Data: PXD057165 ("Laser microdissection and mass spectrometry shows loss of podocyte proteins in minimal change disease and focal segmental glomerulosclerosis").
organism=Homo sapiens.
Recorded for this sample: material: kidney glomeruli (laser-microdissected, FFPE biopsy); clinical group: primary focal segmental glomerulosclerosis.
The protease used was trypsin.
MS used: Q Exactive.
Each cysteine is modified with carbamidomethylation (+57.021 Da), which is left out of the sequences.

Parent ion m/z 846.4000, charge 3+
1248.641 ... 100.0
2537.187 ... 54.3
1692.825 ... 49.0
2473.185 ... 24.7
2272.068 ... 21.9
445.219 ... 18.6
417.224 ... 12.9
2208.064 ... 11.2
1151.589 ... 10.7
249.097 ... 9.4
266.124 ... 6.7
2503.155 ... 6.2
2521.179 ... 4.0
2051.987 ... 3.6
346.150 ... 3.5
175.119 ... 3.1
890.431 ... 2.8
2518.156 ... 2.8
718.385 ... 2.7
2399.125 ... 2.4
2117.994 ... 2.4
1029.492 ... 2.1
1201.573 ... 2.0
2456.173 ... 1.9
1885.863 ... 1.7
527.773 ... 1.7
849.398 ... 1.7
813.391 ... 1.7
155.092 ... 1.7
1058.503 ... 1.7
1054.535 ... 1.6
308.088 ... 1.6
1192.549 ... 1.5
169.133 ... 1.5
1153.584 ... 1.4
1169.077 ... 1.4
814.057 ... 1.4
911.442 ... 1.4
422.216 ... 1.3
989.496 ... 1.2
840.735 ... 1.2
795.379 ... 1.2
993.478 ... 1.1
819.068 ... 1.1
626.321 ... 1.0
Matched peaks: no ion series assigned
Peptide candidates: unknown
Measured neutral mass: 2536.178 Da